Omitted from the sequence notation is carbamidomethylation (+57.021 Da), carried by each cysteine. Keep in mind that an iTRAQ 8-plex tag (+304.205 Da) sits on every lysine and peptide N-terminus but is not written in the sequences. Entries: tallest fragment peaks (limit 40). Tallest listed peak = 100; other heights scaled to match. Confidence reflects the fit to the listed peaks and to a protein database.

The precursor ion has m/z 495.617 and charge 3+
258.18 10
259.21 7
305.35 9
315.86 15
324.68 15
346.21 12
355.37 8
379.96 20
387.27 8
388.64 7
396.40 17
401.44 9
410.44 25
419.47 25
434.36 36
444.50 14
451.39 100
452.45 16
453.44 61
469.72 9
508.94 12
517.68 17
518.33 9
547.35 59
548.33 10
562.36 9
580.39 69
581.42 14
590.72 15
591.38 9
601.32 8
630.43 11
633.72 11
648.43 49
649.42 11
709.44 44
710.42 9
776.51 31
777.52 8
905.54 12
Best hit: ELTQEEK 99%
PTMs: only the fixed ones
Molecular formula: C50[13C]14H109N15[15N]2O22
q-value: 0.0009
Neutral mass: 1483.829 Da
Residues whose order the peaks leave open: none
Interpreted peaks: y1 at 451.39; y2 at 580.39; b5²⁺ at 453.44; b2 at 547.35; b3 at 648.43; y3 at 709.44; b1 at 434.36; b4 at 776.51; y4-H2O²⁺ at 410.44; y4²⁺ at 419.47; b4-H2O²⁺ at 379.96; y1+i at 452.45; y2+i at 581.42; b5-H2O²⁺ at 444.50; b6-H2O²⁺ at 508.94; b5 at 905.54; b3+i at 649.42; b3-H2O at 630.43; b2+i at 548.33; y5²⁺ at 469.72; y3+i at 710.42; y2-H2O at 562.36; b4+i at 777.52; y3²⁺ at 355.37; b4²⁺ at 388.64

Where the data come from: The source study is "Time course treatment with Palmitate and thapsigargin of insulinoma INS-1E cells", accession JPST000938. The sample comes from Rattus rattus. Conditions of this sample: material: INS-1E insulinoma cells; strain: INS-1E. Digest: trypsin. Acquisition details: instrument LTQ Orbitrap Velos, fragmentation CID. The fragment scans are low resolution (about ±0.5 m/z).